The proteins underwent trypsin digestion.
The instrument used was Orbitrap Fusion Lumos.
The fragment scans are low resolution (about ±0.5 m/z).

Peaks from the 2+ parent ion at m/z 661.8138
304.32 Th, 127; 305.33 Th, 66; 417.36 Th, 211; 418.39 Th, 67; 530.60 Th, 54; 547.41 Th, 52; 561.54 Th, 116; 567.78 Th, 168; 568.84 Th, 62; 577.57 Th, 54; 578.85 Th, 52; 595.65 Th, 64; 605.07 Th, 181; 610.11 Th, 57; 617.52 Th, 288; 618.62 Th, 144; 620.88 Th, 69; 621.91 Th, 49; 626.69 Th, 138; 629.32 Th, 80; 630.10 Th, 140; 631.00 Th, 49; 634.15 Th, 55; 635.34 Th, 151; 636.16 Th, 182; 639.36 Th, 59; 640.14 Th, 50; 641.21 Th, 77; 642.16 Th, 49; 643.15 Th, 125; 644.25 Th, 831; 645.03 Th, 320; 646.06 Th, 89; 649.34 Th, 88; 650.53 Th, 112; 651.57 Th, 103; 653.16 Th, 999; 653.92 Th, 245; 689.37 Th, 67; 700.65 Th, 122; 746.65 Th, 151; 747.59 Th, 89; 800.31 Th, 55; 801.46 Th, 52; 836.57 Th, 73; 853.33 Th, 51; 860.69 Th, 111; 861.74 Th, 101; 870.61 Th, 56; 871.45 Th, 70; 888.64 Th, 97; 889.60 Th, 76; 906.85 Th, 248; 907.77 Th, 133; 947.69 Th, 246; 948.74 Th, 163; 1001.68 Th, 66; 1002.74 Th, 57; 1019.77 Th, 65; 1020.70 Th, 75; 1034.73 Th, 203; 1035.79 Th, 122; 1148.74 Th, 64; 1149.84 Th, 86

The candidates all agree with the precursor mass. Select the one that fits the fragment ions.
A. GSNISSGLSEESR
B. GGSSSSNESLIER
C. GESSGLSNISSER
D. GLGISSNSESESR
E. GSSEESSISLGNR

Option B.

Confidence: very strong
Peak labels:
- y2, 304.32
- y3, 417.36
- y3 isotope, 418.39
- y4, 530.60
- y10^2+, 561.54
- y11^2+, 605.07
- y5, 617.52
- y5 isotope, 618.62
- precursor-H2O^2+, 653.16
- b8-NH3, 689.37
- y6, 746.65
- y6 isotope, 747.59
- y7, 860.69
- b10-H2O, 888.64
- y8, 947.69
- y8 isotope, 948.74
- b11-H2O, 1001.68
- b11, 1019.77
- y9, 1034.73
- y9 isotope, 1035.79
- b12, 1148.74